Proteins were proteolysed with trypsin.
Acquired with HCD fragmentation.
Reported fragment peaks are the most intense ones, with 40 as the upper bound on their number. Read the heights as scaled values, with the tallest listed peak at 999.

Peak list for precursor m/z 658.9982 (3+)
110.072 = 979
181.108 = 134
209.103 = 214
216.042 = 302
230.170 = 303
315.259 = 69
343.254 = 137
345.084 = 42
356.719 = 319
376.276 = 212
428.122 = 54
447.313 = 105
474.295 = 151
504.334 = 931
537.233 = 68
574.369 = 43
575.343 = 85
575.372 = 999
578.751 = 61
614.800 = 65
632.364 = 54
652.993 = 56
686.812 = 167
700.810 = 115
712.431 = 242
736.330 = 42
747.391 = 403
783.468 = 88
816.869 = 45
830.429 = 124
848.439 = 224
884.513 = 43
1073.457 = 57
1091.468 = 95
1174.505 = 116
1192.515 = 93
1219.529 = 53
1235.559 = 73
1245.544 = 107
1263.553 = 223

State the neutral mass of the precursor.
1973.973 Da, the result of (m/z minus 1.00728) times 3.

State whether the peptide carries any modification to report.
Modified: yes (a TMT 6/10/11-plex tag on the N-terminus, phosphorylation on Y7 and a TMT 6/10/11-plex tag on K14).

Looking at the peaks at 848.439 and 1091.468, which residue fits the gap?
They sit 243.029 apart, and that matches tyrosine (Y) with phosphorylation (residue mass 243.030).

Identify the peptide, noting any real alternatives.
#1 [TMT6plex]-LMTGDTY[Phospho]TAHAGAK[TMT6plex]	99%

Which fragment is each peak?
376.276 y1, 447.313 y2, 504.334 y3, 575.372 y4, 712.431 y5, 356.719 y5++, 783.468 y6, 884.513 y7, 614.800 y9++, 816.869 y13++, 343.254 b1, 474.295 b2, 575.343 b3, 632.364 b4, 747.391 b5, 848.439 b6, 1091.468 b7, 1192.515 b8, 1263.553 b9, 700.810 b10++, 736.330 b11++, 830.429 b6-H2O, 1073.457 b7-H2O, 1174.505 b8-H2O, 1245.544 b9-H2O, 315.259 a1, 1235.559 a9, 652.993 precursor-H2O+++, 181.108 int. AH-CO, 209.103 int. AH, 345.084 int. TY[Phospho], 110.072 immonium H, 216.042 immonium Y(ph), 230.170 tag ion

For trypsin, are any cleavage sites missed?
There are none.

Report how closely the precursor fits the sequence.
From the calculated m/z, 658.9969, an error of +2.0 ppm follows.

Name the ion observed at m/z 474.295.
m/z 474.295 is labelled b2, which refers to the first 2 residues (LM), charge 1+.